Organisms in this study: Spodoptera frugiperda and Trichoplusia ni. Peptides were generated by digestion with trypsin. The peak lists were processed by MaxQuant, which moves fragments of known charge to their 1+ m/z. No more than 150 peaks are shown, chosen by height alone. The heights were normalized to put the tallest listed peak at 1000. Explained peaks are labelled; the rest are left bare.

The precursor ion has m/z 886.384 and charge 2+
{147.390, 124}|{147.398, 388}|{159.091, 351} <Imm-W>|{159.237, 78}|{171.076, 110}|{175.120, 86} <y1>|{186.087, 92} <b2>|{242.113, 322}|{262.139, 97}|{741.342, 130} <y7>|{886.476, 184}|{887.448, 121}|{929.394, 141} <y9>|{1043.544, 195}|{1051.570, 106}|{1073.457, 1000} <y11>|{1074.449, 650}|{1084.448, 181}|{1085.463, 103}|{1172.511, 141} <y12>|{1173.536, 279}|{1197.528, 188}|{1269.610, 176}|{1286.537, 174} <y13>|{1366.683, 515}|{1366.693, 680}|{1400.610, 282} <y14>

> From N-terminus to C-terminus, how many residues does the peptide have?
The peptide is 17 residues long.

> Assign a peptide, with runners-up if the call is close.
GQWNNVGSGMYGSMGAR
P(correct): 99%

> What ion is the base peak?
Assignment for m/z 1073.457: y11, i.e. the last 11 residues (GSGMYGSMGAR), charge 1+.

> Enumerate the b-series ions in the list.
b2.

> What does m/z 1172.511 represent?
The peak at m/z 1172.511 is the ion y12, which here means the last 12 residues (VGSGMYGSMGAR), charge 1+.